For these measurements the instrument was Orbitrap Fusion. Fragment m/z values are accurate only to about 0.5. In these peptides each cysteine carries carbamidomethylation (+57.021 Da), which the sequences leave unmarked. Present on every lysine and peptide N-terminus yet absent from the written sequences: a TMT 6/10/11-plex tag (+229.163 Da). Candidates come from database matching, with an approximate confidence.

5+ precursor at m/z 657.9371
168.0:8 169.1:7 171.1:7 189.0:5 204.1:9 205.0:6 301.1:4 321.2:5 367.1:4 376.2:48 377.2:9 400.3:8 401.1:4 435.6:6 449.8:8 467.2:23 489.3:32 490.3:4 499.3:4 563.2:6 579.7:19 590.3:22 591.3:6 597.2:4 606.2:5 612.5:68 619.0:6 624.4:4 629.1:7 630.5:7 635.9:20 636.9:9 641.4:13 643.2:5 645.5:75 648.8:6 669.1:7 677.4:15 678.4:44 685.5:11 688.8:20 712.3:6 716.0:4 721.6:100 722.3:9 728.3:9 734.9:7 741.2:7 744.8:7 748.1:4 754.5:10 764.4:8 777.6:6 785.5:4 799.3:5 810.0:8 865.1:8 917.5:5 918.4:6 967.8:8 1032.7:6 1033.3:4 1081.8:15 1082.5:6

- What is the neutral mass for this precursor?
  First m/z − 1.00728, then × 5: 3284.649 Da.

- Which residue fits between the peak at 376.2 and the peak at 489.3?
  The gap equals 113.1 and corresponds to leucine or isoleucine (L/I), which has a residue mass of 113.1.

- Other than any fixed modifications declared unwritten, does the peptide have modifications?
  Yes: phosphorylation on S3.

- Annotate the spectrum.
  376.2: y1 +K, 489.3: y2 +L, 590.3: y3 +T, 677.4: y4 +S, 764.4: y5 +S, 301.1: b1 +A, 799.3: b5, 400.3: b5^2, 449.8: b6^2 +V, 810.0: b12^2, 612.5: b14^3 +SE, 645.5: b15^3 +V, 754.5: b18^3 +VEV, 467.2: b3-H3PO4, 635.9: b10-H3PO4^2, 579.7: b14-H3PO4^3, 1032.7: b17-H3PO4^2, 688.8: b17-H3PO4^3, 1082.5: b18-H3PO4^2, 678.4: b16^3 or y16^3, 377.2: y1 iso1, 490.3: y2 iso1, 591.3: y3 iso1

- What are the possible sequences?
  APS[+79.9663]PHVVQENLHSEVVEVCTSSTLK (confidence 0.99)

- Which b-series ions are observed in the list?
  b1, b5, b6, b12, b14, b15 and b18.

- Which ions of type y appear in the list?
  y1, y2, y3, y4 and y5.